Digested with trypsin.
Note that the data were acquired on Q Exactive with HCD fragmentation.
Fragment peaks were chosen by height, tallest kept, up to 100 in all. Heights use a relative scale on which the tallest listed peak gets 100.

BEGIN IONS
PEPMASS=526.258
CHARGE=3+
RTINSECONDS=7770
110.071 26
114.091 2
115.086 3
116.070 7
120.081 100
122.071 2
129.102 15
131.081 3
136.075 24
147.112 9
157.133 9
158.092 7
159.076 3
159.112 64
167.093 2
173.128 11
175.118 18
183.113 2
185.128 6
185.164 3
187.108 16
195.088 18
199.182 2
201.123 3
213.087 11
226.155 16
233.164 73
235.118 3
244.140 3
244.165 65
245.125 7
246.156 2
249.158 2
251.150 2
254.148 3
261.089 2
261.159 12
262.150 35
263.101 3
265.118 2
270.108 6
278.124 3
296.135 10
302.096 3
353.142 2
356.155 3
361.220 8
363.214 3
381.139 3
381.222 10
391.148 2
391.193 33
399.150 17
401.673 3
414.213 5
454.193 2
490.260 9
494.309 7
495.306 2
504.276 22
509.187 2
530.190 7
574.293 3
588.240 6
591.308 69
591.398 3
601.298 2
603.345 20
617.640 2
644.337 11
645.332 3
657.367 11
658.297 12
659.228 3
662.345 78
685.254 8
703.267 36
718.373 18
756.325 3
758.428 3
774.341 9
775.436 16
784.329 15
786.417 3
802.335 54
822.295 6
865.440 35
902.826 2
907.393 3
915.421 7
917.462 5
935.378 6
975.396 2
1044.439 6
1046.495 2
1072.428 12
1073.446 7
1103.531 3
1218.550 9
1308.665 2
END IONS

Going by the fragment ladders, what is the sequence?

From precursor m/z 526.258 and charge 3+, the neutral mass comes to 1575.752 Da.

The y ions, taken from the C-terminus, build up from water plus a proton (19.018):
y1 175.118: +156.100 = R
y2 262.150: +87.032 = S
y3 391.193: +129.043 = E
y4 504.276: +113.083 = L/I
y5 591.308: +87.032 = S
y6 662.345: +71.037 = A
y7 775.436: +113.091 = L/I
The gap from the last y ion to the whole peptide (MH+) is 801.32, which corresponds to an unresolved gap

From a start of one proton (1.007), the b ions read from the N-terminal end:
b2 195.088: +194.081 = possibly G + H
b3 296.135: +101.047 = T
b5 588.240: +292.105 = possibly E + Y
b6 703.267: +115.027 = D
b7 802.335: +99.068 = V
b8 915.421: +113.086 = L/I

These steps get as far as [194.081]T[292.105]DVLASLESR, leaving the gaps open. Leu and Ile weigh the same, so both are written L.

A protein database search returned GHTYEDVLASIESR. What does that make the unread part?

- GH: calculated 194.080, observed 194.081
- YE: calculated 292.106, observed 292.105
The peptide's calculated mass is 1575.753 Da.

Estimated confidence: 0.99
Ions assigned:
110.071: Imm-H
131.081: internal AS-CO
136.075: Imm-Y
157.133: internal LA-CO
158.092: y1-NH3
159.076: internal AS
167.093: a2
173.128: internal SI-CO
175.118: y1
183.113: internal SI-H2O
185.128: internal LA
195.088: b2
201.123: internal SI
244.140: y2-H2O
245.125: y2-NH3
262.150: y2
265.118: internal TY
278.124: b3-H2O
296.135: b3
391.193: y3
401.673: b7^2+
504.276: y4
509.187: internal TYED
588.240: b5
591.308: y5
644.337: y6-H2O
662.345: y6
685.254: b6-H2O
703.267: b6
774.341: a7
775.436: y7
784.329: b7-H2O
802.335: b7
915.421: b8
Looks chimeric with: SVFDLESVR, charge 2, m/z 526.28; its peaks: b2 187.108, y3 361.220, y4 490.260, y5 603.345, y6 718.373, y7 865.440